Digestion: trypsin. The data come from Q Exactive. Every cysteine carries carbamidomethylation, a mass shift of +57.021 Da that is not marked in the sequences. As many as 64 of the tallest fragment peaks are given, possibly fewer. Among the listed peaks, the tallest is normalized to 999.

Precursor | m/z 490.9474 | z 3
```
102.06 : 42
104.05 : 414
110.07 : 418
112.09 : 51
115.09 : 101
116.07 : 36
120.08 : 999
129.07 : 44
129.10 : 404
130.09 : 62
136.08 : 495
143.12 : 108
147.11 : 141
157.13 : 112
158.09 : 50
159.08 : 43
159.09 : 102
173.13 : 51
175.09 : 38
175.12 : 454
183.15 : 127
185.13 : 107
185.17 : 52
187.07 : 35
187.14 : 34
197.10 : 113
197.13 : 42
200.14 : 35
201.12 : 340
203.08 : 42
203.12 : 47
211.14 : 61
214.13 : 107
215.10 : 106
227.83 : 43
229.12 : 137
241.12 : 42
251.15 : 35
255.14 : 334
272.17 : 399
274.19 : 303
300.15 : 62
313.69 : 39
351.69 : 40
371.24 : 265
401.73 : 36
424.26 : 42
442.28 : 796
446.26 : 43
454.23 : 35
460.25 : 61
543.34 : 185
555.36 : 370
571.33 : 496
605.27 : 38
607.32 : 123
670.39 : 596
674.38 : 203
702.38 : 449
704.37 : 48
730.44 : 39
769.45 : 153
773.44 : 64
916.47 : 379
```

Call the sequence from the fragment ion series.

Neutral precursor mass: 1469.820 Da, from m/z 490.9474 at charge 3+.

y ladder, read from the C-terminal end, beginning with water plus a proton (19.018):
y1 175.12: +156.10 = R
y2 272.17: +97.05 = P
y3 371.24: +99.07 = V
y4 442.28: +71.04 = A
y5 555.36: +113.08 = L/I
y6 670.39: +115.03 = D
y7 769.45: +99.06 = V
Final y -> MH+: 701.38 = an unread stretch

Stepping through the b ions from the N-terminus, beginning from a proton (1.007):
b2 214.13: +213.12 = a gap, perhaps G + R, or N + V
b4 424.26: +210.13 = a gap, perhaps L/I + P
b5 571.33: +147.07 = F
b6 702.38: +131.05 = M
b8 916.47: +214.09 = a gap, perhaps D + V

So far the sequence reads [213.12][210.13]FMVDLAVPR, with masses in place of the unread parts. Leu and Ile weigh the same, so both are written L.

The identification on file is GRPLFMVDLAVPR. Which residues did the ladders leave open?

213.12 = GR (calculated 213.123)
210.13 = PL (calculated 210.137)
The peptide's calculated mass is 1469.818 Da.

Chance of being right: 0.99
Peak identities:
104.05: Imm-M
112.09: Imm-R-NH3
120.08: Imm-F
157.13: int(LA-CO)
158.09: y1-NH3
175.12: y1
183.15: int(PL-CO)
185.13: int(LA)
197.10: b2-NH3
197.13: int(VP)
201.12: int(DL-CO)
211.14: int(PL)
214.13: b2
215.10: int(VD)
229.12: int(DL)
255.14: y2-NH3
272.17: y2
300.15: int(DLA)
351.69: b6^2
371.24: y3
424.26: b4
442.28: y4
543.34: a5
555.36: y5
571.33: b5
670.39: y6
674.38: a6
702.38: b6
769.45: y7
916.47: b8